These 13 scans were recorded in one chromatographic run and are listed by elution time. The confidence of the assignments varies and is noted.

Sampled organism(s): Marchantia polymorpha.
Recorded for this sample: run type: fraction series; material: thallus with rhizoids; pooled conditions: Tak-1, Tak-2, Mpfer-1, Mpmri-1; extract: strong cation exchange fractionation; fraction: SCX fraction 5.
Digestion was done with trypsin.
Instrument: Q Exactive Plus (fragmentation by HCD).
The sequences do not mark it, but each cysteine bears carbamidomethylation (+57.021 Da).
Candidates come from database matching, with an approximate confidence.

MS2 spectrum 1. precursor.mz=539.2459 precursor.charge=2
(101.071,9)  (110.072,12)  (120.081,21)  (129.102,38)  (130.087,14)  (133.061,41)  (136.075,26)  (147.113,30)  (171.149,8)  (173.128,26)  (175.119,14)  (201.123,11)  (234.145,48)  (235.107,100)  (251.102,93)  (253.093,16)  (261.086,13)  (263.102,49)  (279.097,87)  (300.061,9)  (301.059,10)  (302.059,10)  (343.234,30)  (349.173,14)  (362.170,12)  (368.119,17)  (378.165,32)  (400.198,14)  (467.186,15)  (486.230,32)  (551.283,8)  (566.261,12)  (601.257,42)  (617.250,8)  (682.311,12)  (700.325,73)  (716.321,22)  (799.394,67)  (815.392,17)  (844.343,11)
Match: unassigned

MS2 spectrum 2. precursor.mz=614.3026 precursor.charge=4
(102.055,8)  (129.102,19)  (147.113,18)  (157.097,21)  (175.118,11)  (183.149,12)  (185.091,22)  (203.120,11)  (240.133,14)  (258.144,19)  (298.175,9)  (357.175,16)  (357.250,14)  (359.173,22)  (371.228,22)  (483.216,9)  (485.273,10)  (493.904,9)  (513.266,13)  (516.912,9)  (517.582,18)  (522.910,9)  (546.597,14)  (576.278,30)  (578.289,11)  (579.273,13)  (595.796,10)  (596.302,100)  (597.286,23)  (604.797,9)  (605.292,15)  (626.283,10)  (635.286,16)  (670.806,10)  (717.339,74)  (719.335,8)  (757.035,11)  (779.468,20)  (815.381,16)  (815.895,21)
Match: SPIASTTEGPKDSHSAAVPAGSEEK via the M+1 peak 90%
Modified residues: none; Formula: C102H165N29O41; Theoretical neutral mass: 2452.1718 Da; Cleavages seen: 5 of 24; Taxon: Marchantia polymorpha
Annotated peaks: 717.339 y7, 359.173 y7^2, 185.091 b2, 157.097 a2, 258.144 y2-H2O, 129.102 y1-H2O, 147.113 y1, 546.597 b17^3, 757.035 y23^3, 298.175 b3, 719.335 y22^3, 102.055 imm. E

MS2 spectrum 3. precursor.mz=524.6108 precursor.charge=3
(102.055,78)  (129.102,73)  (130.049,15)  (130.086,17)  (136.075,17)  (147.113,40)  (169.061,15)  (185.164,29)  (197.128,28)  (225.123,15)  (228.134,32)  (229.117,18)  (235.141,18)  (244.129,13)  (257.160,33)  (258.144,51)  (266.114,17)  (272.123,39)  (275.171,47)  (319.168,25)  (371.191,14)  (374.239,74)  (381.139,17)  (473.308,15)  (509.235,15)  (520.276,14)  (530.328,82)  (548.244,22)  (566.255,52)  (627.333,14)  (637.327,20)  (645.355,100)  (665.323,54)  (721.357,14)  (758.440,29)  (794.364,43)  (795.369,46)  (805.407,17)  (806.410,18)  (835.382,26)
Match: EGPDKGVELDGVVQK via the M+2 peak 99%
Modified residues: none; Formula: C67H112N18O25; Theoretical neutral mass: 1568.8046 Da; Cleavages seen: 7 of 14; Taxon: Marchantia polymorpha
Annotated peaks: 645.355 y6, 530.328 y5, 102.055 a1, 374.239 y3, 129.102 y1-H2O, 665.323 b7-H2O, 566.255 b6-H2O, 258.144 y2-NH3, 275.171 y2, 795.369 b8-H2O M+1, 794.364 b8-H2O, 147.113 y1, 272.123 internal DGV, 257.160 y2-H2O, 228.134 internal VQ, 758.440 y7, 229.117 internal VE, 266.114 b3-H2O, 130.086 y1-NH3, 381.139 b4-H2O, 509.235 b5-H2O, 169.061 b2-H2O, 473.308 y4, 371.191 internal DGVV, 244.129 internal DK

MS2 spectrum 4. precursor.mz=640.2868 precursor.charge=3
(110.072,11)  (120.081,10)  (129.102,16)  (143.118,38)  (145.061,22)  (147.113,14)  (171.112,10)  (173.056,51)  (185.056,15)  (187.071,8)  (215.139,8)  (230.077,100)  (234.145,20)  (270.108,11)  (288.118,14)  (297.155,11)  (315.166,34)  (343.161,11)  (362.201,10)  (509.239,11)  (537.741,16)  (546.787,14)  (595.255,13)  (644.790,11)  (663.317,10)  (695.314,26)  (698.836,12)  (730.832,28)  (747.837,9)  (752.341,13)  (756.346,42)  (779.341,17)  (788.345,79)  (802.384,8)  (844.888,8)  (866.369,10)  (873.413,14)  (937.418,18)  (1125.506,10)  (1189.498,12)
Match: DGGIDATVDHANGWM[Oxidation]QSK via the M+1 peak 98%
Modified residues: oxidation on M15; Formula: C79H120N24O30S; Theoretical neutral mass: 1916.8323 Da; Cleavages seen: 14 of 17; Taxon: Marchantia polymorpha
Annotated peaks: 230.077 b3, 788.345 y14^2, 173.056 b2, 756.346 y14-CH4SO^2, 143.118 internal GI-CO, 315.166 a4, 730.832 y13^2, 695.314 y5, 145.061 a2, 234.145 y2, 937.418 y8, 779.341 y14-H2O^2, 129.102 y1-H2O, 537.741 y9^2, 147.113 y1, 288.118 internal DAT, 595.255 y10^2, 752.341 y6, 698.836 y13-CH4SO^2, 1189.498 y10, 270.108 internal DAT-H2O, 110.072 imm. H, 343.161 b4, 644.790 y11^2, 509.239 y4, 171.112 internal GI, 1125.506 y10-CH4SO, 362.201 y3, 187.071 internal DA, 844.888 y15^2, 802.384 y7-CH4SO

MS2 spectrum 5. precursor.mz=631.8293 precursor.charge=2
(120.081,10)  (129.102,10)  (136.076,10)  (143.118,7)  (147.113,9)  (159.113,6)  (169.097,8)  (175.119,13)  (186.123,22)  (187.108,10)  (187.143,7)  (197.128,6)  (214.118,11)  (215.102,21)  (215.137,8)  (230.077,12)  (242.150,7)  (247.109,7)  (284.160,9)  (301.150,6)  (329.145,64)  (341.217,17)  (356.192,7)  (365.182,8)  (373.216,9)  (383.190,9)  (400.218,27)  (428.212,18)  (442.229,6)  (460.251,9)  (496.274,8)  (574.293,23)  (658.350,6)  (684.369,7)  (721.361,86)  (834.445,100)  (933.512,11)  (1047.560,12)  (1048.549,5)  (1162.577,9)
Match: VDNVIFNSPTR via the M+1 peak 99%
Modified residues: none; Formula: C55H88N16O18; Theoretical neutral mass: 1260.6463 Da; Cleavages seen: 9 of 10; Taxon: Marchantia polymorpha
Annotated peaks: 834.445 y7, 721.361 y6, 329.145 b3, 400.218 a4, 574.293 y5, 186.123 internal NV-CO, 215.102 b2, 428.212 b4, 175.119 y1, 230.077 internal DN, 1047.560 y9, 214.118 internal NV, 933.512 y8, 120.081 imm. F, 187.108 a2, 460.251 y4, 1162.577 y10, 373.216 y3, 356.192 y3-NH3, 442.229 internal DNVI, 301.150 a3

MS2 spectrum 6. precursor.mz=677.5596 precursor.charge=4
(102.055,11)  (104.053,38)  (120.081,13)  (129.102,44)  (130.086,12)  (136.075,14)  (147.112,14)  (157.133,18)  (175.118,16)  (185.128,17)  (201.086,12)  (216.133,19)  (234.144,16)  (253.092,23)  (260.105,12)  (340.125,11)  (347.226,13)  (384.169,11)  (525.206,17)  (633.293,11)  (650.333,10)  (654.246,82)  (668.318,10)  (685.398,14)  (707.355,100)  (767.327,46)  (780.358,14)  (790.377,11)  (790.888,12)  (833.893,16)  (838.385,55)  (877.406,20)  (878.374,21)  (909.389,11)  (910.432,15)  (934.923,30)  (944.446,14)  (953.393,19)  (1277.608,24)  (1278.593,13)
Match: DHSNAELADSSSSKPDNLMGSTDLSK via the M+1 peak 99%
Modified residues: none; Formula: C108H176N32O47S; Theoretical neutral mass: 2705.2086 Da; Cleavages seen: 16 of 25
Annotated peaks: 707.355 y7, 654.246 b6, 767.327 b7, 129.102 y1-H2O, 104.053 imm. M, 934.923 b18^2, 1277.608 y12, 253.092 b2, 878.374 b17^2, 877.406 y17^2, 953.393 b9, 216.133 y2-H2O, 157.133 internal LA-CO, 185.128 internal LA, 525.206 b5, 234.144 y2, 833.893 y16^2, 147.112 y1, 347.226 y3, 201.086 internal AE, 130.086 y1-NH3, 790.377 y15^2, 102.055 imm. E, 384.169 b7^2, 340.125 b3, 650.333 y6

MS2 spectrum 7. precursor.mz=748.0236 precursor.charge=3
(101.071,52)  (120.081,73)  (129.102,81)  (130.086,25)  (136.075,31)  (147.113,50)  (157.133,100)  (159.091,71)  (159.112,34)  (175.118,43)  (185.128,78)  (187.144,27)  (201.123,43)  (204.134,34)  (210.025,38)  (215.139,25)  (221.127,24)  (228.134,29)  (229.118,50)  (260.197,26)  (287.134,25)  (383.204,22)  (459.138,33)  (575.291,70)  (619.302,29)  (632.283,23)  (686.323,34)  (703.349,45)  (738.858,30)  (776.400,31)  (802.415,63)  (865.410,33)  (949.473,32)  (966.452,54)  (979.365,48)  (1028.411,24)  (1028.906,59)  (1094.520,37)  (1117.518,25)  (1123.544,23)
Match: VEEKPAM[Oxidation]ETSSSFVQGWQGK via the M+1 peak 90%
Modified residues: oxidation on M7; Formula: C97H149N25O34S; Theoretical neutral mass: 2240.0419 Da; Cleavages seen: 8 of 19
Annotated peaks: 129.102 y1-H2O, 120.081 imm. F, 159.091 imm. W, 575.291 y5, 802.415 y7, 101.071 imm. Q, 229.118 b2, 147.113 y1, 703.349 y6, 201.123 a2, 204.134 y2, 686.323 y6-NH3, 949.473 y8, 130.086 y1-NH3, 1123.544 y10

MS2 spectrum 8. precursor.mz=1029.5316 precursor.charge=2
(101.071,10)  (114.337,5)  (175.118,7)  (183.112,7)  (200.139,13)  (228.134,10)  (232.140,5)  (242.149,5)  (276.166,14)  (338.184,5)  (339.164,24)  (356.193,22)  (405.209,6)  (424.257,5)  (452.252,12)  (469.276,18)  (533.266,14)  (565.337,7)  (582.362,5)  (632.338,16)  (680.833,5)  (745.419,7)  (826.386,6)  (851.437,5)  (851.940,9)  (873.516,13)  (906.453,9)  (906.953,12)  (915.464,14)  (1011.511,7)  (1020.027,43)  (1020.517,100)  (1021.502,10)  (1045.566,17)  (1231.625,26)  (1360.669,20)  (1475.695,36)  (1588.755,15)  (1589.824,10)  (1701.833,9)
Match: QVQLIDEGEGDKIVQETR via the M+1 peak 99%
Modified residues: none; Formula: C86H145N25O33; Theoretical neutral mass: 2056.0437 Da; Cleavages seen: 14 of 17; Taxon: Marchantia polymorpha
Annotated peaks: 1020.517 precursor-NH3^2, 1020.027 precursor-H2O^2, 1475.695 y13, 1231.625 y11, 339.164 b3-NH3, 356.193 b3, 1360.669 y12, 469.276 b4, 1045.566 y9, 632.338 y5, 915.464 y16^2, 533.266 y4, 276.166 y2, 873.516 y7, 200.139 a2, 452.252 b4-NH3, 906.953 y16-NH3^2, 228.134 b2, 101.071 a1, 906.453 y16-H2O^2, 851.940 y15^2 M+1, 565.337 b5-NH3, 175.118 y1, 745.419 y6, 405.209 y3, 851.437 y15^2, 582.362 b5, 338.184 b3-H2O, 242.149 internal QL, 680.833 y12^2

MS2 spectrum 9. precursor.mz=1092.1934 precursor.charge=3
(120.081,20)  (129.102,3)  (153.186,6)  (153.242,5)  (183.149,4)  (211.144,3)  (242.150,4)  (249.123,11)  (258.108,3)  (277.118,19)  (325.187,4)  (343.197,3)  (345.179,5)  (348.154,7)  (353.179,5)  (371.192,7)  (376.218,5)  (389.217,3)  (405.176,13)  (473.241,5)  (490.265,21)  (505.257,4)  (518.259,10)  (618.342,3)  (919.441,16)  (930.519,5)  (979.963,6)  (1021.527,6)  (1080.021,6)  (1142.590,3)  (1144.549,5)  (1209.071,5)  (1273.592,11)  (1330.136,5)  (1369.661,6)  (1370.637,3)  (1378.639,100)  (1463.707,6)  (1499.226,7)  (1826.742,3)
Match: FEAGLPLEEESISEEEGREPDAQILETQK via the M+1 peak 99%
Modified residues: none; Formula: C140H221N35O55; Theoretical neutral mass: 3272.5572 Da; Cleavages seen: 15 of 28; Taxon: Marchantia polymorpha
Annotated peaks: 1378.639 y24^2, 490.265 a5, 120.081 imm. F, 277.118 b2, 405.176 b4, 249.123 a2, 1273.592 y22^2, 518.259 b5, 371.192 internal EAGL, 1499.226 y27^2, 348.154 b3, 1080.021 y19^2, 1463.707 y26^2, 1369.661 y24-H2O^2, 979.963 y17^2, 1209.071 y21^2, 1144.549 y20^2, 930.519 y8, 1330.136 y23^2, 376.218 y3, 242.150 internal QI, 183.149 internal LP-CO, 505.257 y4, 618.342 y5, 211.144 internal LP, 129.102 y1-H2O, 258.108 internal EAG, 1142.590 y10

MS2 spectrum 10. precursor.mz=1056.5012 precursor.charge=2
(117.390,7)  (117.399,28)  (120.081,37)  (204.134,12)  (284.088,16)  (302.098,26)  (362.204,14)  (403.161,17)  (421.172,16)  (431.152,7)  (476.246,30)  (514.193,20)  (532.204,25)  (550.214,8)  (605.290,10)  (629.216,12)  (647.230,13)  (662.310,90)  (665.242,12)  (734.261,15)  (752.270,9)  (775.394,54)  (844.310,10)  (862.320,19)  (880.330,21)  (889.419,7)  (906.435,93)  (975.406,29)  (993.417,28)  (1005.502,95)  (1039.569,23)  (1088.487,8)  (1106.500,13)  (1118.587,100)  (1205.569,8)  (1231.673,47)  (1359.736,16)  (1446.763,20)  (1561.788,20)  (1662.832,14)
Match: EGDFTDSQIIVMLGENGTGK via the M+1 peak 99%
Modified residues: none; Formula: C89H143N23O34S; Theoretical neutral mass: 2109.9888 Da; Cleavages seen: 15 of 19; Taxon: Marchantia polymorpha
Annotated peaks: 1118.587 y11, 1005.502 y10, 906.435 y9, 662.310 y7, 775.394 y8, 1231.673 y12, 120.081 imm. F, 476.246 y5, 975.406 b9-H2O, 993.417 b9, 302.098 b3, 532.204 b5-H2O, 880.330 b8, 1446.763 y14, 1561.788 y15, 862.320 b8-H2O, 284.088 b3-H2O, 1359.736 y13, 421.172 internal GDFT, 734.261 b7-H2O, 1662.832 y16, 362.204 y4, 647.230 b6-H2O, 1106.500 b10, 665.242 b6, 204.134 y2, 605.290 y6, 752.270 b7, 1088.487 b10-H2O, 1205.569 b11, 550.214 b5, 431.152 b4-H2O

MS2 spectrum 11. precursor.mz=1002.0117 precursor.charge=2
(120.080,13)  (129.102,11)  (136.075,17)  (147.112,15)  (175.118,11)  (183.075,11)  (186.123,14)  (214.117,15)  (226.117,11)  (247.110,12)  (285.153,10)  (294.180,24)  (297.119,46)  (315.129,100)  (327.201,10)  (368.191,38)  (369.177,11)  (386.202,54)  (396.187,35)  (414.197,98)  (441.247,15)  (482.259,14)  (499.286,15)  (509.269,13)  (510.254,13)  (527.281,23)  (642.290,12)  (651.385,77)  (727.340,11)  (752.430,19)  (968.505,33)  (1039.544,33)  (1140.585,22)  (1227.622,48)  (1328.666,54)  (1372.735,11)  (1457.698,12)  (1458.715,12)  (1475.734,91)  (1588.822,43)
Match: EANVIFTSTASETPLFFK via the M+1 peak 99%
Modified residues: none; Formula: C93H140N20O29; Theoretical neutral mass: 2001.0095 Da; Cleavages seen: 13 of 17; Taxon: Marchantia polymorpha
Annotated peaks: 315.129 b3, 414.197 b4, 1475.734 y13, 651.385 y5, 1328.666 y12, 386.202 a4, 1227.622 y11, 297.119 b3-H2O, 1588.822 y14, 396.187 b4-H2O, 1039.544 y9, 968.505 y8, 294.180 y2, 527.281 b5, 1140.585 y10, 752.430 y6, 499.286 a5, 441.247 y3, 214.117 internal NV, 147.112 y1, 186.123 internal NV-CO, 509.269 b5-H2O, 120.080 imm. F, 510.254 b5-NH3, 1458.715 y13-NH3, 129.102 y1-H2O, 183.075 b2-H2O, 285.153 internal ANV, 327.201 internal NVI

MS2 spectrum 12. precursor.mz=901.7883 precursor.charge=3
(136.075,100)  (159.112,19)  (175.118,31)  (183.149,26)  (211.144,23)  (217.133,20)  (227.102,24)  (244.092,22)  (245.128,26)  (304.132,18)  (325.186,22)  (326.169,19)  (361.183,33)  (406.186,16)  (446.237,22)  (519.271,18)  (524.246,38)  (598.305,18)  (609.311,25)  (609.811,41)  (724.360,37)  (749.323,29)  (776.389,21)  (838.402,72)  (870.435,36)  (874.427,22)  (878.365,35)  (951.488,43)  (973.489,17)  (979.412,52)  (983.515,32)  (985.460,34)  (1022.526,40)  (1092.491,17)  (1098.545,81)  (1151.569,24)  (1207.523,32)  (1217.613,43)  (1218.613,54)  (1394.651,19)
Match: IPPGYQDVLDPLNEEALNSLYGER via the M+1 peak 90%
Modified residues: none; Formula: C120H184N30O41; Theoretical neutral mass: 2701.3235 Da; Cleavages seen: 13 of 23; Taxon: Marchantia polymorpha
Annotated peaks: 136.075 imm. Y, 1098.545 b10, 838.402 y7, 951.488 y8, 1022.526 y9, 524.246 y4, 724.360 y6, 870.435 b8, 361.183 y3, 983.515 b9, 175.118 y1, 183.149 a2, 1151.569 y10, 211.144 b2, 325.186 internal PLN, 244.092 internal QD, 1394.651 y12, 326.169 internal LDP

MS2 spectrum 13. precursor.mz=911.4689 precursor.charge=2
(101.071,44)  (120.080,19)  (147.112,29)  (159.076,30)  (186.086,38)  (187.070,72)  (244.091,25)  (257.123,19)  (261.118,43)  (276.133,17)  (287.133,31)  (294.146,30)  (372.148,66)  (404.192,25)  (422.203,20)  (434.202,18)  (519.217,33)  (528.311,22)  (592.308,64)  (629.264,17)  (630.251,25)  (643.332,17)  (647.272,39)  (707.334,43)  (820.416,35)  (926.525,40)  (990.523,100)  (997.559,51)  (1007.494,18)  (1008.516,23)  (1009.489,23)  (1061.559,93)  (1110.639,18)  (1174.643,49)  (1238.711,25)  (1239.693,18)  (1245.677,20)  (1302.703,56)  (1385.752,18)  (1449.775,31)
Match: DAGQFGAIAGLLDGLQM[Oxidation]K via the M+1 peak 99%
Modified residues: oxidation on M17; Formula: C79H129N21O26S; Theoretical neutral mass: 1819.9138 Da; Cleavages seen: 14 of 17
Annotated peaks: 990.523 y9, 1061.559 y10, 187.070 b2, 372.148 b4, 592.308 y5, 1302.703 y13, 997.559 y10-CH4SO, 1174.643 y11, 101.071 imm. Q, 707.334 y6, 926.525 y9-CH4SO, 647.272 b7, 186.086 internal GQ, 820.416 y7, 519.217 b5, 1449.775 y14, 159.076 a2, 294.146 y2, 147.112 y1, 1238.711 y13-CH4SO, 404.192 y3-H2O, 630.251 b7-NH3, 244.091 b3, 528.311 y5-CH4SO, 422.203 y3, 1245.677 y12, 120.080 imm. F, 257.123 internal AGQ, 1110.639 y11-CH4SO, 643.332 y6-CH4SO, 276.133 y2-H2O, 629.264 b7-H2O